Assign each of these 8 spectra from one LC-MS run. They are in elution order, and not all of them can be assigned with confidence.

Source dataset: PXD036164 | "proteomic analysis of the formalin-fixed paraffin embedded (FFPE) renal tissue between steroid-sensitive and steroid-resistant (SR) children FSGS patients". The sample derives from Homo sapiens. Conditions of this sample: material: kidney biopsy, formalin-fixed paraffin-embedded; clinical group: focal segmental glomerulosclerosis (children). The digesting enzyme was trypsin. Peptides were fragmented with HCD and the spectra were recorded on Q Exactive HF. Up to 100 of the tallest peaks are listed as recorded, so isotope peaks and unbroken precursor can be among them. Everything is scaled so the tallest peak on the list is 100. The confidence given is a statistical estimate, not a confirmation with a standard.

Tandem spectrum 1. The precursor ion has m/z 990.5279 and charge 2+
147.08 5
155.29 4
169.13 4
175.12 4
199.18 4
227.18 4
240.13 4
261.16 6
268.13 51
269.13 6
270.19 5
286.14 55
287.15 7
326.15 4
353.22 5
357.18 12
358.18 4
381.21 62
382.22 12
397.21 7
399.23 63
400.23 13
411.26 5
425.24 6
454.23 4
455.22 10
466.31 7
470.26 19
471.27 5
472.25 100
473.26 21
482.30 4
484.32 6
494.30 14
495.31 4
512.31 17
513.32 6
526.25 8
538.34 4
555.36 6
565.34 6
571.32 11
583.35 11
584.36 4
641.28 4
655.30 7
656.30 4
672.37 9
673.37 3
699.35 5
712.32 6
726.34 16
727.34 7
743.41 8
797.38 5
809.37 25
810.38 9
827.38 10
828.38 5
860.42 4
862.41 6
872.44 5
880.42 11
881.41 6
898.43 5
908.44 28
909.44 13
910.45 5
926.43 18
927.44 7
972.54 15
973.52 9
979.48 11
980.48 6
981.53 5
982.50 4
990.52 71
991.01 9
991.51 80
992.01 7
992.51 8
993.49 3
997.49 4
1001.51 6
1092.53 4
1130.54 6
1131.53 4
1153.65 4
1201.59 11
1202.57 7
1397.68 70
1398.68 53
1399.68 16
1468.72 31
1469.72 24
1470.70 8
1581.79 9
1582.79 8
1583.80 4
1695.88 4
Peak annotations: 261.16 y2; 472.25 y4; 571.32 y5; 672.37 y6; 743.41 y7; 872.44 y8; 1001.51 y9; 1130.54 y10; 1201.59 y11; 1397.68 y13; 699.35 y13++; 1468.72 y14; 1581.79 y15; 286.14 b2; 399.23 b3; 512.31 b4; 583.35 b5; 455.22 y4-NH3; 268.13 b2-H2O; 381.21 b3-H2O; 494.30 b4-H2O; 565.34 b5-H2O; 981.53 precursor-H2O++; 990.52 precursor++; 199.18 LI-CO internal; 227.18 LI internal; 326.15 PNN internal; 397.21 PVAE internal; 526.25 PVAEE internal; 655.30 PVAEEE internal; 269.13 b2-H2O 13C; 287.15 b2 13C; 382.22 b3-H2O 13C; 400.23 b3 13C; 473.26 y4 13C; 495.31 b4-H2O 13C; 513.32 b4 13C; 584.36 b5 13C; 656.30 PVAEEE internal 13C; 673.37 y6 13C; 1398.68 y13 13C; 1399.68 y13 13C2; 1469.72 y14 13C; 1582.79 y15 13C; 1583.80 y15 13C2
ID: EK[+27.9949]LIAPVAEEEATVPNNK (85%)
Precursor mass error: +10.2 ppm

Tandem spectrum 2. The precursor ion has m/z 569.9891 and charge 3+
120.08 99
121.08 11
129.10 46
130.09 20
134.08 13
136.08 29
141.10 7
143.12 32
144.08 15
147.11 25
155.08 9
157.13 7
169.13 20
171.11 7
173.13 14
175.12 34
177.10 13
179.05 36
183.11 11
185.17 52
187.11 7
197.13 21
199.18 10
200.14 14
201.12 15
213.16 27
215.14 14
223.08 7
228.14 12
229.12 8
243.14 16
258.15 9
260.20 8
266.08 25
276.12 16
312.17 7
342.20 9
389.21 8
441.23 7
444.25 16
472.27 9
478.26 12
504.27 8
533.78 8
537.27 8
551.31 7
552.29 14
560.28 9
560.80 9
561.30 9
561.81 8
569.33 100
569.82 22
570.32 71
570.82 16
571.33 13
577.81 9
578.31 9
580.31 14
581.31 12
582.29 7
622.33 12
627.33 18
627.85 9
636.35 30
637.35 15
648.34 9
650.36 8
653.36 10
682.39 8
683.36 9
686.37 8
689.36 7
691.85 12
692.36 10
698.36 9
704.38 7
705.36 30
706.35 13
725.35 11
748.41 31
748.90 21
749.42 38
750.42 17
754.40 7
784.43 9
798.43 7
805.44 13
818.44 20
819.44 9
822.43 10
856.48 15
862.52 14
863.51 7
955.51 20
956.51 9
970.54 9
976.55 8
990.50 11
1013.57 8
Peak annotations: 175.12 y1; 648.34 y5; 705.36 y6; 818.44 y7; 955.51 y8; 478.26 y8++; 577.81 y10++; 627.33 y11++; 691.85 y12++; 748.41 y13++; 213.16 b2; 444.25 y4-H2O; 533.78 y9-NH3++; 185.17 a2; 578.31 y10++ 13C; 692.36 y12++ 13C; 748.90 y13++ 13C; 819.44 y7 13C; 956.51 y8 13C
ID: LVLEVAQHLGE[+57.0215]STVR (70%)

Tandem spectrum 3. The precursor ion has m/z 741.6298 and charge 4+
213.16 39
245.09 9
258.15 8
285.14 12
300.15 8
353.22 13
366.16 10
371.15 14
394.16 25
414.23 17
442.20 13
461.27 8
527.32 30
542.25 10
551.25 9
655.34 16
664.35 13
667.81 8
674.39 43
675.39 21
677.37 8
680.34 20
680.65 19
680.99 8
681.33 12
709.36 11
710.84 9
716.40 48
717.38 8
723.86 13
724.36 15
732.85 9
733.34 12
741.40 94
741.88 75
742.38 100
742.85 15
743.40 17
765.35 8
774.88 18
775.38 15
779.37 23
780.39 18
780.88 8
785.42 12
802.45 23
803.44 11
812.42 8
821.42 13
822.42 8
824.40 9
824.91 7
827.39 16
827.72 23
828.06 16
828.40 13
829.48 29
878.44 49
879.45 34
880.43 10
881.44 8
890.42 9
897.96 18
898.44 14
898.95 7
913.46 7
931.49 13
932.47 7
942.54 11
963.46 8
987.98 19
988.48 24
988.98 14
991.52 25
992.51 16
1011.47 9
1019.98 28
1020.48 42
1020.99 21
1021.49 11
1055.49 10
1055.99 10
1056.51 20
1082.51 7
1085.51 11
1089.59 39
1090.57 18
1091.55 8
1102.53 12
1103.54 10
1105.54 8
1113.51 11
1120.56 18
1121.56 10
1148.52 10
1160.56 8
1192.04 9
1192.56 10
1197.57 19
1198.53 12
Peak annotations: 461.27 y4; 709.36 y12++; 774.88 y13++; 824.40 y14++; 897.96 y15++; 963.46 y16++; 1019.98 y17++; 680.34 y17+++; 1055.49 y18++; 1148.52 y20++; 1192.04 y21++; 827.39 y22+++; 213.16 b2; 992.51 y8-H2O; 1011.47 y17-NH3++; 988.48 precursor+++; 827.72 y22+++ 13C; 828.06 y22+++ 13C2; 828.40 y22+++ 13C3; 1020.48 y17++ 13C; 1020.99 y17++ 13C2; 1021.49 y17++ 13C3; 1055.99 y18++ 13C
ID: VIISAPSADAP[+15.9949]MFVMGVNHE[+14.0157]KYDNSLK (15%); alternatively VIISAPSADAPM[+15.9949]FVMGVNHEK[+14.0157]YDNSLK (15%); alternatively VIISAPSADAPM[+15.9949]FVMGVNHE[+14.0157]KYDNSLK (5%)
These differ only in where the modification sits.

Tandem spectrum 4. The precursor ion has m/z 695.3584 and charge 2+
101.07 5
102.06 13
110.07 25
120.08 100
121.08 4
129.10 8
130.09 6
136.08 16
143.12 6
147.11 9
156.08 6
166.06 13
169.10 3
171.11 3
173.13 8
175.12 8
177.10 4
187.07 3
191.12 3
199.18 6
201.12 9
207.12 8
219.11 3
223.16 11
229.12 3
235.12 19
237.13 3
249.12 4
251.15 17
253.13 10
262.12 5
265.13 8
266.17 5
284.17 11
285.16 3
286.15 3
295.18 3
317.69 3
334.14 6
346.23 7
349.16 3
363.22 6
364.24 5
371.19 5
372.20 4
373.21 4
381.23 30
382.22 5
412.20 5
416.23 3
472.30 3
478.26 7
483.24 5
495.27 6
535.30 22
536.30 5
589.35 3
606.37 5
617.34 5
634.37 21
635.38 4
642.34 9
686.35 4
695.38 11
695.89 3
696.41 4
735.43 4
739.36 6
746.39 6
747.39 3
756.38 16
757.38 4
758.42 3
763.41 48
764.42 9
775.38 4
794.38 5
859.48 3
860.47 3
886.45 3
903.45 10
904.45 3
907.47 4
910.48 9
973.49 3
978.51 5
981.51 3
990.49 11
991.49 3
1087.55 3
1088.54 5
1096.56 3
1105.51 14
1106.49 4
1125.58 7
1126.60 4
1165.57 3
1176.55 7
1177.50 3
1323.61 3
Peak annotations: 175.12 y1; 794.38 y6; 907.47 y7; 978.51 y8; 1125.58 y9; 166.06 b1; 265.13 b2; 412.20 b3; 483.24 b4; 286.15 y2-NH3; 237.13 a2; 686.35 precursor-H2O++; 101.07 Imm-Q; 102.06 Imm-E; 110.07 Imm-H; 120.08 Imm-F; 121.08 Imm-F 13C
ID: [+27.9949]-HVFAIFNTEQR (40%)

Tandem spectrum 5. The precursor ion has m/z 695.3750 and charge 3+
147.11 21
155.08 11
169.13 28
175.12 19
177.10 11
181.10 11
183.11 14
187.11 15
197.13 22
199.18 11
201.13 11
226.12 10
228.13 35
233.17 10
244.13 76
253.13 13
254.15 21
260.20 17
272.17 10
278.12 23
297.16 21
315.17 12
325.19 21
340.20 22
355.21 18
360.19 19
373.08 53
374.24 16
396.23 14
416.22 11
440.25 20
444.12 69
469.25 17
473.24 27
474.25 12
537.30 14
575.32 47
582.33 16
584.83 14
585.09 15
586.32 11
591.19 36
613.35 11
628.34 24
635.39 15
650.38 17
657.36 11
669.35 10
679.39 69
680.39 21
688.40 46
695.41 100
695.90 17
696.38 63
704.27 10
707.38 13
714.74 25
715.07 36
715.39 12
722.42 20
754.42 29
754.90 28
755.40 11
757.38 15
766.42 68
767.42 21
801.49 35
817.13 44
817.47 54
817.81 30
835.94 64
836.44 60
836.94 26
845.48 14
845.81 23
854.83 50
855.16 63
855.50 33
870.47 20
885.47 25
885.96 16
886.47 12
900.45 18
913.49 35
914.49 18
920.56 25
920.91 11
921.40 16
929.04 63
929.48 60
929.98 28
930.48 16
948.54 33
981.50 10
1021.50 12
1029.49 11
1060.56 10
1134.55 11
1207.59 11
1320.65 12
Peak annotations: 147.11 y1; 260.20 y2; 374.24 y3; 537.30 y4; 981.50 y8; 669.35 y11++; 754.42 y13++; 835.94 y14++; 885.47 y15++; 228.13 b3; 315.17 b4; 1320.65 y11-NH3; 297.16 b4-H2O; 396.23 b5-H2O; 836.44 y14++ 13C; 836.94 y14++ 13C2
ID: AGVSVYGIVK[+14.0157]DSEDIYNLK (65%); alternatively AGVSVYGIVKD[+14.0157]SEDIYNLK (20%)
These differ only in where the modification sits.

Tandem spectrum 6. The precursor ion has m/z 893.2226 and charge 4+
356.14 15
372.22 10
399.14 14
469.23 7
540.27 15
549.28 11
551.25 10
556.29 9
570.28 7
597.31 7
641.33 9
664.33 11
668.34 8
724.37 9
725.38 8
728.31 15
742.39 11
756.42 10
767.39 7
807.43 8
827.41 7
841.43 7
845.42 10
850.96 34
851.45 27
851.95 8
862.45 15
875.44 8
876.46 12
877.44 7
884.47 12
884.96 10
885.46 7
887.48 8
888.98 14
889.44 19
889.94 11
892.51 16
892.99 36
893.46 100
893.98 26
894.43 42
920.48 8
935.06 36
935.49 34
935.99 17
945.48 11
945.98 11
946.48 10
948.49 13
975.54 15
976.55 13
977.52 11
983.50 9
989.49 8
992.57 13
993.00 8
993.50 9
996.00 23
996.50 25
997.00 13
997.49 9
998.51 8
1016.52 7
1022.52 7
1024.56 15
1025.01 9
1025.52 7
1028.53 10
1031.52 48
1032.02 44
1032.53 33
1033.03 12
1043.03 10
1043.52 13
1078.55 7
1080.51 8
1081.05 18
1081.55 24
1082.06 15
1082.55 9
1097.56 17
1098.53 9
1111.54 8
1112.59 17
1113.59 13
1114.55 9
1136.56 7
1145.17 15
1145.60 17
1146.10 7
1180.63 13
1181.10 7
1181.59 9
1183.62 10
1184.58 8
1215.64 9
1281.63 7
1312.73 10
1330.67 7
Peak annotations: 551.25 y5; 664.33 y6; 948.49 y9; 724.37 y13++; 540.27 y15+++; 845.42 y16++; 945.48 y18++; 996.00 y19++; 1031.52 y20++; 1081.05 y21++; 1180.63 y23++; 1097.56 b10; 549.28 b10++; 641.33 b12++; 1022.52 y20-H2O++; 1136.56 y22-NH3++; 1080.51 b10-NH3; 597.31 b11-NH3++; 888.98 b17-NH3++; 1025.01 b20-NH3++; 356.14 PEE internal; 945.98 y18++ 13C; 946.48 y18++ 13C2; 996.50 y19++ 13C; 997.00 y19++ 13C2; 1025.52 b20-NH3++ 13C; 1032.02 y20++ 13C; 1032.53 y20++ 13C2; 1033.03 y20++ 13C3; 1081.55 y21++ 13C; 1082.06 y21++ 13C2
ID: QSKPVTTPEEIAQVATISANGDK[+14.0157]EIGNIISDAMK (20%); alternatively QSKPVTTPEEIAQVATISANGDKE[+14.0157]IGNIISDAMK (10%); alternatively QSKPVTTPEEIAQVATISANGD[+14.0157]KEIGNIISDAMK (5%)
These differ only in where the modification sits.

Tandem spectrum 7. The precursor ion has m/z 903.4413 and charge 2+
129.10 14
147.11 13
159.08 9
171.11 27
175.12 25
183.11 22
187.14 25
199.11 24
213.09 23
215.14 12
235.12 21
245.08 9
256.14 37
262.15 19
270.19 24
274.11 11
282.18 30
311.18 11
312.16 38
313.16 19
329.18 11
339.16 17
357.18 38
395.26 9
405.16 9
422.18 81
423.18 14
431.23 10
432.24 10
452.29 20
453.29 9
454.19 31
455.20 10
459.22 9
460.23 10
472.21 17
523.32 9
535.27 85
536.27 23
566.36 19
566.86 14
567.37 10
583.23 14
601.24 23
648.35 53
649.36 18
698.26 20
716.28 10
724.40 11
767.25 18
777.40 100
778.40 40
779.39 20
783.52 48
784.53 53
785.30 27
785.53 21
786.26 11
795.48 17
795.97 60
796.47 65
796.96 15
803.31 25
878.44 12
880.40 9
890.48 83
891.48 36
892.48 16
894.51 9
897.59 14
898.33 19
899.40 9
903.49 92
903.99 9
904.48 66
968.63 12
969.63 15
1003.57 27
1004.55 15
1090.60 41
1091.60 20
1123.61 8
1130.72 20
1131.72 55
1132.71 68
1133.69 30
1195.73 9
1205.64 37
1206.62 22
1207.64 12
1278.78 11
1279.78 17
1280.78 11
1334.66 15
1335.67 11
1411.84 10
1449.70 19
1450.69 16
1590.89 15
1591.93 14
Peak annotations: 175.12 y1; 262.15 y2; 422.18 y3; 535.27 y4; 648.35 y5; 777.40 y6; 890.48 y7; 1003.57 y8; 1090.60 y9; 1334.66 y11; 1449.70 y12; 199.11 b2; 357.18 b4; 472.21 b5; 601.24 b6; 716.28 b7; 803.31 b8; 405.16 y3-NH3; 339.16 b4-H2O; 454.19 b5-H2O; 583.23 b6-H2O; 698.26 b7-H2O; 785.30 b8-H2O; 171.11 a2; 329.18 a4; 159.08 GT internal; 245.08 DE internal; 423.18 y3 13C; 536.27 y4 13C; 649.36 y5 13C; 778.40 y6 13C; 891.48 y7 13C; 1091.60 y9 13C; 1335.67 y11 13C
ID: [+27.9949]-GLGTDEDSLIEIIC[+57.0215]SR (90%)
Precursor mass error: +9.3 ppm

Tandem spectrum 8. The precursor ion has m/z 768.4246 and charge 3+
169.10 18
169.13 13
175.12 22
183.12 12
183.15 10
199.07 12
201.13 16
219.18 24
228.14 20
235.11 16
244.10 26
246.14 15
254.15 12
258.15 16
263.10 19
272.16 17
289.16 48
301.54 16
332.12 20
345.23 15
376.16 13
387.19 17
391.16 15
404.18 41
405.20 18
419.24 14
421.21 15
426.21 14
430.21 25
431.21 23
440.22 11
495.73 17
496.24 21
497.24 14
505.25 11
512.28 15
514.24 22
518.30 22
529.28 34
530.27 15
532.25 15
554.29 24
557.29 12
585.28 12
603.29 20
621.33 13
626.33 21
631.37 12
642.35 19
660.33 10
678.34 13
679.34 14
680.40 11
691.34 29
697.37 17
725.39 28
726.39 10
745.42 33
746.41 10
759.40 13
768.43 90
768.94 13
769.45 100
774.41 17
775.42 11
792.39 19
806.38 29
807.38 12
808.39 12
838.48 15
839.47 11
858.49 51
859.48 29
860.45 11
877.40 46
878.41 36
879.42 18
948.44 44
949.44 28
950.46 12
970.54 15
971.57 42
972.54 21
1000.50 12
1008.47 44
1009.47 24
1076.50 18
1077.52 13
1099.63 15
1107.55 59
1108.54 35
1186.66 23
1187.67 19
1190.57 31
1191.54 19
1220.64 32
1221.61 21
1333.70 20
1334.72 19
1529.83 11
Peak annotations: 246.14 y2; 774.41 y7; 970.54 y9; 621.33 b6; 792.39 b8; 440.22 b9++; 1008.47 b10; 1107.55 b11; 554.29 b11++; 1220.64 b12; 1333.70 b13; 1529.83 b15; 228.14 y2-H2O; 660.33 y6-NH3; 495.73 b10-H2O++; 775.42 y7 13C; 1009.47 b10 13C
ID: HIADLAGNSEVILPVPAFNVIN (80%)